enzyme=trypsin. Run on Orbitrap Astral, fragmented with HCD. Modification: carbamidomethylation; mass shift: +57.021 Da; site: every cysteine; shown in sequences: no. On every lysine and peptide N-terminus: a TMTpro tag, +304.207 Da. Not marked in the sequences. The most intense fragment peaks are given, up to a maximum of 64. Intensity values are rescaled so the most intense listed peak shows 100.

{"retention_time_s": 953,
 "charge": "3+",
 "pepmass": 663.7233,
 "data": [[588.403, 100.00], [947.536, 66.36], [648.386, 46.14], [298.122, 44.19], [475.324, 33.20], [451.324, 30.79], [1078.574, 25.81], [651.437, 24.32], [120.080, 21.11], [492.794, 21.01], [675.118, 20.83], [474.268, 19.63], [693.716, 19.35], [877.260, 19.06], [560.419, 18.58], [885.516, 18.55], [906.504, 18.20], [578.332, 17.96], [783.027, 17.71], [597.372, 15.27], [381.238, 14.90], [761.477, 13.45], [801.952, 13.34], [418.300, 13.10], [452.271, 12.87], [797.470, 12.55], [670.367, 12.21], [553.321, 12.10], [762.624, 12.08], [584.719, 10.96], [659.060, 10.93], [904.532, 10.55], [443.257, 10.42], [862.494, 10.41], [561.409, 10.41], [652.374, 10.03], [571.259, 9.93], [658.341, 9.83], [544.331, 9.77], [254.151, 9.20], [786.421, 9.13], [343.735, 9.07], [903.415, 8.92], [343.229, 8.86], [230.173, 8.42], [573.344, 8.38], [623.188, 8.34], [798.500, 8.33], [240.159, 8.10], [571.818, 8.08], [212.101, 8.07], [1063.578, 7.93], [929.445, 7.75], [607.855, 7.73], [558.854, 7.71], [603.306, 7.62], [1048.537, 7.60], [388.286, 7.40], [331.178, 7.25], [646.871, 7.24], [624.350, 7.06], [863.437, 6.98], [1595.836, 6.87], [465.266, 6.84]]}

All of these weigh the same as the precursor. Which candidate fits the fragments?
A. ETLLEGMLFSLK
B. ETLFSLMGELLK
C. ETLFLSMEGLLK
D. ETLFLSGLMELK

A = ETLLEGMLFSLK.

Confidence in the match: 99%
Interpreted peaks:
- 120.080: imm(F)
- 451.324: y1
- 648.386: b3
- 651.437: y3
- 761.477: b4
- 798.500: y4
- 947.536: b6
- 1078.574: b7